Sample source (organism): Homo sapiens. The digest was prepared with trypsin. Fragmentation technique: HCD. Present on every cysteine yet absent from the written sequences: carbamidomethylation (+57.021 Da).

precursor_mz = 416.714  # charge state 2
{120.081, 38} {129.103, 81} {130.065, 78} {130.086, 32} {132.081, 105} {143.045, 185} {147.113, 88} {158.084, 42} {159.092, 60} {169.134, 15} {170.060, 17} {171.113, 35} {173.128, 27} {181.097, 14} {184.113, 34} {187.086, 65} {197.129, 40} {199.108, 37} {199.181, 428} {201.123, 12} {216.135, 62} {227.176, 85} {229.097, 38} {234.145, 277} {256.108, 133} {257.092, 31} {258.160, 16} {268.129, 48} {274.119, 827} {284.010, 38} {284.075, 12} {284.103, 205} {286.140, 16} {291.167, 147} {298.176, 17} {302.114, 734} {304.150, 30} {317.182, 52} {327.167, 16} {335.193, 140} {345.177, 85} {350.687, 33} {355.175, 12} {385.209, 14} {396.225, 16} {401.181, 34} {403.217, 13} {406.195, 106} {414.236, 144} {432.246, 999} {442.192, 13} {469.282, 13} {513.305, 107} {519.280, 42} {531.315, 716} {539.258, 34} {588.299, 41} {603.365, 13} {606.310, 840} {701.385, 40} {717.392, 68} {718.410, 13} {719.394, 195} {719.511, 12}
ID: N[Deamidated]WVPTSK, 99%
Modifications: deamidation on N1
Elemental formula: C38H57N9O12
Explained intensity: 62%
Protein match: Homer protein homolog 1 (HOMER1, Q86YM7)
Protein's organism: Homo sapiens
Measured neutral mass: 831.413 Da
Stretches of unproven order: none
Peak labels: 147.113 [y1] | 234.145 [y2] | 335.193 [y3] | 432.246 [y4] | 531.315 [y5] | 717.392 [y6] | 302.114 [b2] | 401.181 [b3] | 129.103 [y1-H2O] | 130.086 [y1-NH3] | 216.135 [y2-H2O] | 317.182 [y3-H2O] | 414.236 [y4-H2O] | 513.305 [y5-H2O] | 350.687 [y6-NH3²⁺] | 284.103 [b2-H2O] | 274.119 [a2] | 169.134 [int VP-CO] | 171.113 [int PT-CO] | 181.097 [int PT-H2O] | 197.129 [int VP] | 199.108 [int PT] | 268.129 [int PTS-H2O] | 286.140 [int PTS] | 298.176 [int VPT] | 385.209 [int VPTS] | 159.092 [immonium W]
Probable second peptide in the scan: IISLDGSK, 2+, precursor 416.74. Ions: 227.176 [b2] | 291.167 [y3] | 406.195 [y4] | 519.280 [y5] | 606.310 [y6] | 719.394 [y7]